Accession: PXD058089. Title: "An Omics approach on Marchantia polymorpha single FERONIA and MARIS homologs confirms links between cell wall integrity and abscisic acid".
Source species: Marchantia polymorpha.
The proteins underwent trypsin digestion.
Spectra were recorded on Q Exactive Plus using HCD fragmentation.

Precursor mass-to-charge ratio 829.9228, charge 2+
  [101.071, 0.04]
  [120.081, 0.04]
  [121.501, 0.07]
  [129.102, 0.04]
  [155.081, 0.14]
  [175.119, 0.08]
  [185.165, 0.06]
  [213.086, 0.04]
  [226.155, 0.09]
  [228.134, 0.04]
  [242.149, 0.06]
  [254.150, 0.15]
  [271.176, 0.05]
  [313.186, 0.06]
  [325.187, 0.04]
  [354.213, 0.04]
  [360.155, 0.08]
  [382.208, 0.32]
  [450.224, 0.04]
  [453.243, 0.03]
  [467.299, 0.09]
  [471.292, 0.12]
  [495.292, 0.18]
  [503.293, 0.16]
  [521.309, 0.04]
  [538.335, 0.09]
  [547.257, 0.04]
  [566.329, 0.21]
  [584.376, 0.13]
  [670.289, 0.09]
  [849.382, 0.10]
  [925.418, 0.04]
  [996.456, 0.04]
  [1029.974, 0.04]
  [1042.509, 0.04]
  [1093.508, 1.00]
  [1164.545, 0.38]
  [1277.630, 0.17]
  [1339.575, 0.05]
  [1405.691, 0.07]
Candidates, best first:
1. PGVQLAPAC[Carbamidomethyl]FDGLSAR (99%)
Monoisotopic mass: 1657.8246 Da; Explained intensity: 77%; Precursor neutral mass: 1657.831 Da
Explained peaks: imm(Q) 101.071, imm(F) 120.081, b2 155.081, y1 175.119, a3 226.155, int VQ 228.134, int QL 242.149, b3 254.150, int QLA 313.186, a4 354.213, b4 382.208, a5 467.299, b5 495.292, y5 503.293, a6 538.335, y10 2+ 547.257, b6 566.329, y8 925.418, y9 996.456, y10 1093.508, y11 1164.545, y12 1277.630, y13 1405.691